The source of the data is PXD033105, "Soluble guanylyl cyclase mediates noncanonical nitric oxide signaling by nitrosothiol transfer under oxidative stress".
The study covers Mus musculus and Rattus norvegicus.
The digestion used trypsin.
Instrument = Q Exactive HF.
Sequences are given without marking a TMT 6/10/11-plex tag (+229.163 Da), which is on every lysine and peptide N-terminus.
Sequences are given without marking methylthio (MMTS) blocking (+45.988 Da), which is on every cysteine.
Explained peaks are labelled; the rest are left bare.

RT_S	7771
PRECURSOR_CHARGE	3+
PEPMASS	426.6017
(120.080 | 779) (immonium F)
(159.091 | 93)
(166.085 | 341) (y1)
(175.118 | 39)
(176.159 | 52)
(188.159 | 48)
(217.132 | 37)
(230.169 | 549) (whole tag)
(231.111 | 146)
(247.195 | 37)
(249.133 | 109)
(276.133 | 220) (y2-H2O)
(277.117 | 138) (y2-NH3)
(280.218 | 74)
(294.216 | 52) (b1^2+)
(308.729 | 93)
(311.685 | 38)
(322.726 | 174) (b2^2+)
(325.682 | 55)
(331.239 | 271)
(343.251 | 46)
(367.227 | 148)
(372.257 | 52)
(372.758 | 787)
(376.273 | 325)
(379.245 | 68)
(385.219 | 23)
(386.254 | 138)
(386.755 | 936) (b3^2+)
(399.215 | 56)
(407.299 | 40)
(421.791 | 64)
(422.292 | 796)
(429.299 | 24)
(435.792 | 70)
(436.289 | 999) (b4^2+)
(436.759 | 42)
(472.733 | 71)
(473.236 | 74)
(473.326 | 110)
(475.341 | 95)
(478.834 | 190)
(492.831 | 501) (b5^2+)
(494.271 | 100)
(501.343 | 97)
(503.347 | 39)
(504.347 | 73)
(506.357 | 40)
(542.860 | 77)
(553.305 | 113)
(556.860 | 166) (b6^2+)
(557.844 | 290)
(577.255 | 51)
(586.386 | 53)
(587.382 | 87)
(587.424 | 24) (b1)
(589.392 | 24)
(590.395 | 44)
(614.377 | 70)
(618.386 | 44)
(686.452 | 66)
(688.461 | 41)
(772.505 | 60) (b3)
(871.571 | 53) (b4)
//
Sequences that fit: {"KGQVIQF": "99%"}
Molecular formula: C54[13C]8H102N12[15N]2O14
Explained intensity: 47%
Backbone bonds with an ion: 6 of 6
Precursor neutral mass: 1276.783 Da